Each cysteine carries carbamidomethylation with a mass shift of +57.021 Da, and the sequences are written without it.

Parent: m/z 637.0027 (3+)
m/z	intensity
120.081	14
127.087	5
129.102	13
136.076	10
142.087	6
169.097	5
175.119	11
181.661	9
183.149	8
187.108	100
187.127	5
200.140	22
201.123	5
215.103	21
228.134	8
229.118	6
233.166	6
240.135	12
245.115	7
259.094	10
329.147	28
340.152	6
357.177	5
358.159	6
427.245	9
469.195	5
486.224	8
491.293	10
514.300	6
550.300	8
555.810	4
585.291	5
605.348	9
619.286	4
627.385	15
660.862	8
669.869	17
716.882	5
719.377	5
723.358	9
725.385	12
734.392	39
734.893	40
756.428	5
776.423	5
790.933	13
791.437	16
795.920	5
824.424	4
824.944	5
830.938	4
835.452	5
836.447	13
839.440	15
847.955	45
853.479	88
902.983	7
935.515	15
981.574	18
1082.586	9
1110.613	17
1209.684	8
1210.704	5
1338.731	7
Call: DVNIEEVEKPELRLPE
Probability: 99%
Other contenders: none
Modifications: none; Formula: C83H137N21O30; Calculated monoisotopic mass: 1907.9840 Da; Bonds covered: 12 of 15; Protein's organism: Mycobacterium tuberculosis; Stretches of unproven order: D1-V2, R13-L14, P15-E16
Fragment assignments: {"a(2)": 187.108, "y(7)": 853.479, "y(14)++": 847.955, "y(12)++ 13C": 734.893, "y(12)++": 734.392, "b(3)": 329.147, "int(NI-CO)": 200.140, "b(2)": 215.103, "y(8)": 981.574, "y(11)++": 669.869, "y(9)": 1110.613, "y(13)++ 13C": 791.437, "y(5)": 627.385, "y(14)-NH3++": 839.440, "y(13)++": 790.933, "y(7)-NH3": 836.447, "y(12)-H2O++": 725.385, "y(8)++": 491.293, "int(EE)": 259.094, "y(10)++": 605.348, "y(7)++": 427.245, "y(10)": 1209.684, "int(NIEE)": 486.224, "int(NI)": 228.134, "y(11)-H2O++": 660.862, "y(2)": 245.115, "y(11)": 1338.731, "int(EEV)": 358.159, "int(EV)": 229.118, "y(4)": 514.300, "int(EEV-H2O)": 340.152, "int(EV-CO)": 201.123, "int(NIE)": 357.177, "y(6)": 756.428, "y(9)++": 555.810}

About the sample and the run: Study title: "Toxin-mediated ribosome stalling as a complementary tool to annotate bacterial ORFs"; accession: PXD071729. Taxon: Mycobacterium tuberculosis H37Rv. Digestion: trypsin. MS instrument: Orbitrap Eclipse.